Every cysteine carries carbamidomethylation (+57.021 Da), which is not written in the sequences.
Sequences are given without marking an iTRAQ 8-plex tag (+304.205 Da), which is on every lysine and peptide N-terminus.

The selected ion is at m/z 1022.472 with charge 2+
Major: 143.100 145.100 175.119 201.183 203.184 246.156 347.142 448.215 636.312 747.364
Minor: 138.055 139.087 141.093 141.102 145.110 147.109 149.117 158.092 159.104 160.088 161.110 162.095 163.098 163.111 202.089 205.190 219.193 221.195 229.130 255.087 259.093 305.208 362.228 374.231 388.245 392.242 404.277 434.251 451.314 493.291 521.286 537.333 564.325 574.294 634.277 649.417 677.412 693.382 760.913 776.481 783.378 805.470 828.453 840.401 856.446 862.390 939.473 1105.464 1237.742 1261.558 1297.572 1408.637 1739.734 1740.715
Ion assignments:
y1 175.119
y2 246.156
y4 448.215
y6 634.277
y7 747.364
y8 862.390
y10 1105.464
y12 1261.558
y13 1408.637
b1 392.242
b2 521.286
b3 636.312
b4 783.378
b5 840.401
b6 939.473
b9 1297.572
y1-NH3 158.092
y2-NH3 229.130
a2 493.291
Suggested sequence: SEDFGVNEDLADSDAR (0.99)
Mods: only the fixed ones | Formula: C77[13C]7H130N23[15N]O35 | Intensity explained: 41% | Backbone bonds with an ion: 12 of 15 | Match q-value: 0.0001 | Measured neutral mass: 2042.929 Da | Order taken from the database: N7-E8, A11-D12, S13-D14

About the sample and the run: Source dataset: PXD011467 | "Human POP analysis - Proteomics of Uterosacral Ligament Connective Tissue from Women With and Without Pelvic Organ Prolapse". Derived from Homo sapiens. Sample conditions: material: uterosacral ligament connective tissue. Proteolysis: trypsin. Measurements were performed with Q Exactive as the instrument.